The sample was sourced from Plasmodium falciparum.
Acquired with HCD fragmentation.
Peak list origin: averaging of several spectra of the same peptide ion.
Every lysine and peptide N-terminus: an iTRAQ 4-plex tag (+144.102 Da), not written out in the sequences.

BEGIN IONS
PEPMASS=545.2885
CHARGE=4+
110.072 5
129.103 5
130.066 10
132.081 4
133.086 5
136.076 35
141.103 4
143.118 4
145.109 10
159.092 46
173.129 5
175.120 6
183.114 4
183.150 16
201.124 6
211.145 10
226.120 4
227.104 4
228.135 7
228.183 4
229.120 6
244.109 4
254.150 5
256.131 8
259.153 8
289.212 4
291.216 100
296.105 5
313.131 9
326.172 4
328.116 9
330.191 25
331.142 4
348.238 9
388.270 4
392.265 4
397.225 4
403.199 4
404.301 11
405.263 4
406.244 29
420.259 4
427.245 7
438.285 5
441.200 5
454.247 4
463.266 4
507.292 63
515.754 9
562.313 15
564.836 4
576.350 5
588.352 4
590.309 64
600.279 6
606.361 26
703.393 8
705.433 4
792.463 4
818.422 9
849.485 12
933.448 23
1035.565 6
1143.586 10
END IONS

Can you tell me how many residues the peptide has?
Number of residues: 17.

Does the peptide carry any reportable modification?
None.

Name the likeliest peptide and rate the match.
NAPYIDDPLWGSVVTDK, 99%

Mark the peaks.
mz,ion
136.076,immonium Y
145.109,intact tag
159.092,immonium W
173.129,int. VT-CO
183.114,int. VT-H2O
183.150,int. PL-CO
201.124,int. VT
211.145,int. PL
229.120,int. ID
244.109,int. WG
254.150,y3^2+
259.153,b1
291.216,y1
313.131,int. WGS-H2O
326.172,int. DPL
328.116,int. DDP
330.191,b2
331.142,int. WGS
397.225,int. PLW
406.244,y2
427.245,b3
441.200,int. IDDP
454.247,int. PLWG
507.292,y3
562.313,a4
588.352,y4-H2O
590.309,b4
606.361,y4
703.393,b5
705.433,y5
792.463,y6
818.422,b6
849.485,y7
933.448,b7
1035.565,y8
1143.586,b9

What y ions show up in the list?
y1, y2, y3, y4, y5, y6, y7 and y8.

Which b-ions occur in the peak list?
b1, b2, b3, b4, b5, b6, b7 and b9.